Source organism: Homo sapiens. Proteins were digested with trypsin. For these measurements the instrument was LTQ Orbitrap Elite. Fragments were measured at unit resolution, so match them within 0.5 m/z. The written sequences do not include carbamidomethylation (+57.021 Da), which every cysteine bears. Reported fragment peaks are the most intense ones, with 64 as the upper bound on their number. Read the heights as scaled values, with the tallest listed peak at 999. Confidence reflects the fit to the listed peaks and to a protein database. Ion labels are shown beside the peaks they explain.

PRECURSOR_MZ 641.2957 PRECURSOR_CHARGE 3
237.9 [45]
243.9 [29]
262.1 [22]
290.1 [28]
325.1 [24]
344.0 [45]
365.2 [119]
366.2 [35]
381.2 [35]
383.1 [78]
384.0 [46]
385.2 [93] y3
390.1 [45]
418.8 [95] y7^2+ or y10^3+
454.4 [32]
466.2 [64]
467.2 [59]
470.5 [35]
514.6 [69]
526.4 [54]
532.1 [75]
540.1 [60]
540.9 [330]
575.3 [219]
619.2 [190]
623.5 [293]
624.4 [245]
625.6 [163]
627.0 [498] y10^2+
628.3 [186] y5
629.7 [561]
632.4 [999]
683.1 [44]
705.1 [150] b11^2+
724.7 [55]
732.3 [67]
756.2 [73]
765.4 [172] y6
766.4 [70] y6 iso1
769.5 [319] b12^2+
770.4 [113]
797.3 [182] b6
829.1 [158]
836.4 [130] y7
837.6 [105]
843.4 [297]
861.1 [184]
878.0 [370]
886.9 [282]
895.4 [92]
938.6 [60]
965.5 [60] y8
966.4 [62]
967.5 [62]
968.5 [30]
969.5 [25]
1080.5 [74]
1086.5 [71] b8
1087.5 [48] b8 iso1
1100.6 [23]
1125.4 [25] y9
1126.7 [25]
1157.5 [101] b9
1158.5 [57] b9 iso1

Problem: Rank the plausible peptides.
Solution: TFR[Label:13C(6)]EEQCEAHNEFSK[Label:2H(4)] (almost certain, 99%)

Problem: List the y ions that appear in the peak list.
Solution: y3, y5, y6, y7, y8, y9 and y10.

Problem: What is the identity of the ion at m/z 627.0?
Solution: m/z 627.0 is labelled y10^2+, which refers to the last 10 residues (QCEAHNEFSK), charge 2+.

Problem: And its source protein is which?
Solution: A disintegrin and metalloproteinase with thrombospondin motifs 1 (ADAMTS1, Q9UHI8), residues 620 to 634.

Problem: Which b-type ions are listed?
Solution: b6, b8, b9, b11 and b12.